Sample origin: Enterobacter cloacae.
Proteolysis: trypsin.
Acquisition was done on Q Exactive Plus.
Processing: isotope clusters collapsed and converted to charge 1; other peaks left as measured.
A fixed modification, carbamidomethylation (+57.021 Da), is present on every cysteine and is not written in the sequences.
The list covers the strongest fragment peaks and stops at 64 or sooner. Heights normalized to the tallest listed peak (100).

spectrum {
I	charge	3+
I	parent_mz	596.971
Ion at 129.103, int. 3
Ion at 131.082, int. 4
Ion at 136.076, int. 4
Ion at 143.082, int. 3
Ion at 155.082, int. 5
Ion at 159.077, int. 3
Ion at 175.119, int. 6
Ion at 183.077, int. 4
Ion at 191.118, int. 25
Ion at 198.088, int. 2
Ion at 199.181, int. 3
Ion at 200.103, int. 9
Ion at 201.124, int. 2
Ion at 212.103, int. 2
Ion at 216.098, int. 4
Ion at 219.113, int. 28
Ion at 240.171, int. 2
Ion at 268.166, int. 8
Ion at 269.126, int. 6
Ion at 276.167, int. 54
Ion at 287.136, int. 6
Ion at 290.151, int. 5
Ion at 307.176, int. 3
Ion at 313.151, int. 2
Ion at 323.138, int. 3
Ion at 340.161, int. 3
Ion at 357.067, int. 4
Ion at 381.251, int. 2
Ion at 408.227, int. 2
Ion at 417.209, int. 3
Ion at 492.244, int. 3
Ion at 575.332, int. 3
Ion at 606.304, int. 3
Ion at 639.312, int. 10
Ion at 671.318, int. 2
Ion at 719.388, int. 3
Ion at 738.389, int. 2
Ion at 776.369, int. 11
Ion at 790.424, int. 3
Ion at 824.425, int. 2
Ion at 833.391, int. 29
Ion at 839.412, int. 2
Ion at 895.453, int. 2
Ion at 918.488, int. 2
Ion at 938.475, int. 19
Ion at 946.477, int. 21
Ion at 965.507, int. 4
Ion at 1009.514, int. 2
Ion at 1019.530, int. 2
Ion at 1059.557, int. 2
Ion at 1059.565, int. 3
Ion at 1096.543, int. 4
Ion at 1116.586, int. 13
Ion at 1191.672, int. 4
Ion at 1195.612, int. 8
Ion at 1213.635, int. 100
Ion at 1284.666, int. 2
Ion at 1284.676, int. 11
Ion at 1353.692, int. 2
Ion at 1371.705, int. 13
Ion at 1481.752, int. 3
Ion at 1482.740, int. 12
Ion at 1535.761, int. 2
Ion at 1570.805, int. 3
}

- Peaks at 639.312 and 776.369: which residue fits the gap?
  Measured gap 137.057 versus residue mass 137.059: a match to histidine (H).

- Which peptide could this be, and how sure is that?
  FAAQSAPGLLGHFTDTR - 0.99

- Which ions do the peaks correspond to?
  175.12 y1, 276.17 y2, 492.24 y4, 639.31 y5, 776.37 y6, 833.39 y7, 946.48 y8, 1059.56 y9, 1116.59 y10, 1213.64 y11, 1284.67 y12, 1371.71 y13, 1570.81 y15, 219.11 b2, 290.15 b3, 1353.69 y13-H2O, 1481.75 y14-H2O, 1482.74 y14-NH3, 191.12 a2, 131.08 int. SA-CO, 143.08 int. AA, 155.08 int. PG, 159.08 int. SA, 198.09 int. QS-H2O, 200.10 int. AQ, 216.10 int. QS, 268.17 int. PGL, 269.13 int. AQS-H2O, 287.14 int. AQS, 313.15 int. SAPG, 381.25 int. PGLL, 575.33 int. PGLLGH

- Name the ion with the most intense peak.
  You are looking at y11 at m/z 1213.635, which corresponds to the last 11 residues (PGLLGHFTDTR), charge 1+.

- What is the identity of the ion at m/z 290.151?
  Ion: b3. m/z: 290.151. Corresponds to the first 3 residues (FAA), charge 1+.

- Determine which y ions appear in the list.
  y1, y2, y4, y5, y6, y7, y8, y9, y10, y11, y12, y13 and y15.